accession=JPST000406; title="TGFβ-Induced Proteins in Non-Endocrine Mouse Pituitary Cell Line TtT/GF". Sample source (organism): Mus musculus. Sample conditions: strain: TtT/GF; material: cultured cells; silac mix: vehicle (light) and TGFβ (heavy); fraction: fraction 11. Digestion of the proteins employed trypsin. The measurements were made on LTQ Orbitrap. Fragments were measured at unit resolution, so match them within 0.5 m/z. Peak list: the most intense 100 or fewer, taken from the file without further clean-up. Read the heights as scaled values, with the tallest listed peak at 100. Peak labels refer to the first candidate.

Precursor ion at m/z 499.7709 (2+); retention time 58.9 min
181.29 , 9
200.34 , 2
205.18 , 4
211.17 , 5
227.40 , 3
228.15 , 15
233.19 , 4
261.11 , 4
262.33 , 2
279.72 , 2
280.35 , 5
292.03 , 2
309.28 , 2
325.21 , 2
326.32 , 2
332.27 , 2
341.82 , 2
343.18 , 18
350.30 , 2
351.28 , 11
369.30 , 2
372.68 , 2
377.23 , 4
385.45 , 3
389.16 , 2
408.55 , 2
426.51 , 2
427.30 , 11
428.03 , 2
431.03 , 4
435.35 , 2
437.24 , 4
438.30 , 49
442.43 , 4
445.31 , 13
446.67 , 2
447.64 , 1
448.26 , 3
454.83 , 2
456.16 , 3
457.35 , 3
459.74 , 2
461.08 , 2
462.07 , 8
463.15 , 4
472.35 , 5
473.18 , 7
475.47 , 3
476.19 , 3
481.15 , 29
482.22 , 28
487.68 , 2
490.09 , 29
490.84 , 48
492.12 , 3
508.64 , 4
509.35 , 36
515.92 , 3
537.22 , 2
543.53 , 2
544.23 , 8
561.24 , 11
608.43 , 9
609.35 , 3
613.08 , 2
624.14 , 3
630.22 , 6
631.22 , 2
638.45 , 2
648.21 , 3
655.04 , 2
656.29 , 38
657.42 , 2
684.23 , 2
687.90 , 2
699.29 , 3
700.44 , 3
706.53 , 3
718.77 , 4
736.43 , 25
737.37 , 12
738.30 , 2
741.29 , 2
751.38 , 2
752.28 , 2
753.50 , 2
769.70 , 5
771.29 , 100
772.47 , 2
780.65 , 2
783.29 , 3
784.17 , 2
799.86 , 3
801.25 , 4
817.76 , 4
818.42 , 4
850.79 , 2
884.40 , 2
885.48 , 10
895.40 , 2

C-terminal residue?
R, that is, arginine.

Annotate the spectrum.
y1 181.29
b2-NH3 211.17
b2 228.15
y2 280.35
b3-H2O 325.21
b3 343.18
y3 351.28
y4 438.30
b4-NH3 473.18
prec-H2O++ 490.84
y5 509.35
b5-NH3 544.23
b5 561.24
b6-H2O 630.22
y6 656.29
y6 M+1 657.42
y7-H2O 753.50
y7 771.29
y7 M+1 772.47
b8 818.42
y8 885.48

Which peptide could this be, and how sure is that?
LNDFASAVR(+6.02), confident

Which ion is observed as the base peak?
m/z 771.29 = y7; the last 7 residues (DFASAVR), charge 1+.

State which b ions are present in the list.
b2, b3, b5 and b8.